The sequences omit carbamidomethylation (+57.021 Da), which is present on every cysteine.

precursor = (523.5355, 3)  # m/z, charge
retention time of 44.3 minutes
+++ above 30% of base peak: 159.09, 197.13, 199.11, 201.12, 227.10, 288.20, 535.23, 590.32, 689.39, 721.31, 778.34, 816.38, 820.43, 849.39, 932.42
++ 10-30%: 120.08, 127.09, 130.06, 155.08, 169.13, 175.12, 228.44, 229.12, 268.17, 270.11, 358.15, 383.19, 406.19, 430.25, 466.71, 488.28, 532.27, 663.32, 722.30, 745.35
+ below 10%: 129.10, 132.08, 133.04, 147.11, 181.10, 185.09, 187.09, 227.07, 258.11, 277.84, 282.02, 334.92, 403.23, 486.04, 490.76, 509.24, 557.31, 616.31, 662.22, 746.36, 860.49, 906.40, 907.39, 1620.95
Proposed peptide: EDCQEWWEACR
Posterior probability: 0.98
Formula: C65H89N19O23S2
Precursor mass error: +1.7 ppm
Intensity explained: 17%
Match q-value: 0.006
Observed mass: 1567.585 Da
Order not fixed by the main ion series: E1-E5, A9-C10
What each peak is:
* 175.12 = y1
* 406.19 = y3
* 535.23 = y4
* 721.31 = y5
* 907.39 = y6
* 662.22 = b5
* 133.04 = immonium C(cam)
* 159.09 = immonium W

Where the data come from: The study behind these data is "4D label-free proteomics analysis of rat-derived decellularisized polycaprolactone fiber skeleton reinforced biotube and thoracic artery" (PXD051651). Source organism: Rattus norvegicus. Proteolytic enzyme: trypsin. Fragment spectra were generated by HCD and measured on Orbitrap Fusion.